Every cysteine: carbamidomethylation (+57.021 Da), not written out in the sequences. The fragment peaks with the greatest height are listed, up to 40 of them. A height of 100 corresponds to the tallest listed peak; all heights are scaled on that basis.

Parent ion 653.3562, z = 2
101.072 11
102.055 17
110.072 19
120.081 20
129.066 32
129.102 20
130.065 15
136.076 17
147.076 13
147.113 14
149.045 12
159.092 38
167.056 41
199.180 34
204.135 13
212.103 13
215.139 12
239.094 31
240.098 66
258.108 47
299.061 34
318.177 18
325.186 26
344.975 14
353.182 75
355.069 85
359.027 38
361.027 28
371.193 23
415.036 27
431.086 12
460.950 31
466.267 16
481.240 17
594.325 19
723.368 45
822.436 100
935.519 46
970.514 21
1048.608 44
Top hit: no reliable match

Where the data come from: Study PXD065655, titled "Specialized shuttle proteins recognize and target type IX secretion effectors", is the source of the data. The sample was sourced from Flavobacterium johnsoniae. Experimental condition: strain: CJ1827 (streptomycin-resistant derivative of ATCC 17061); material: cell lysate; medium: Casitone Yeast Extract (CYE); extract: anti-GFP co-immunoprecipitation after DSSO cross-linking. Digestion was done with trypsin. The instrument in this experiment was Q Exactive Plus. Charge deconvolution was applied to those fragments whose charge was readable.